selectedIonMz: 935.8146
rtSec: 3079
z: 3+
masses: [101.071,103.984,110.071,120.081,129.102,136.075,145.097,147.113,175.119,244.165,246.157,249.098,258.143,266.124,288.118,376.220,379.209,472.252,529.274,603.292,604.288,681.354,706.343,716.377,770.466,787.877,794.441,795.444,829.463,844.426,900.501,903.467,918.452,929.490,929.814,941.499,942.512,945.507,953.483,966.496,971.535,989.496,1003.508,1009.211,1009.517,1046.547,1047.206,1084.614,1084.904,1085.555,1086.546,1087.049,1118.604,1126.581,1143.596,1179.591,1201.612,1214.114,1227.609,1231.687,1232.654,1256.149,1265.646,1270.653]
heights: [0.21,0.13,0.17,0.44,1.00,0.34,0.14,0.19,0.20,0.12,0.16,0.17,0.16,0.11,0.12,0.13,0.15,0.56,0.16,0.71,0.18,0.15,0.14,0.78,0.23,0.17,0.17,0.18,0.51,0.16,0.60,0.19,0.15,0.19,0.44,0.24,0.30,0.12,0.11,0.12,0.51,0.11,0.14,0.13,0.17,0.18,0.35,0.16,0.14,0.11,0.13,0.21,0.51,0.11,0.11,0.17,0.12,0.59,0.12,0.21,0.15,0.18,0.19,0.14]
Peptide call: KIPNGFLPDEDQGYLFAALIMPEAR
Match confidence: almost certain
Not ruled out: none
PTMs: none; Error: +0.4 ppm; Bonds covered: 11 of 24; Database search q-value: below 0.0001; Source protein: Transporter, hydrophobe/amphiphile efflux-1 (HAE1) family (Amuc_2042, B2UP81); Position in protein: 556-580; Protein's organism: Akkermansia muciniphila
Explained peaks:
175.12 → y1
246.16 → y2
472.25 → y4
603.29 → y5
716.38 → y6
829.46 → y7
900.50 → y8
971.54 → y9
1118.60 → y10
1231.69 → y11
706.34 → b13(2+)
787.88 → b14(2+)
844.43 → b15(2+)
953.48 → b17(2+)
929.81 → p-H2O(3+)
529.27 → internal PNGFL
101.07 → Q immonium
120.08 → F immonium
136.08 → Y immonium

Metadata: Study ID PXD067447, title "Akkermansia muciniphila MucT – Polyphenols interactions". Sample species: Akkermansia muciniphila ATCC BAA-835. Sample conditions: strain: MucT (ATCC BAA-835); material: cells; medium: basal medium; treatment: vehicle control; time: 21 h. The proteins had been digested by trypsin. MS2 spectra: HCD, acquired on Orbitrap Exploris 480.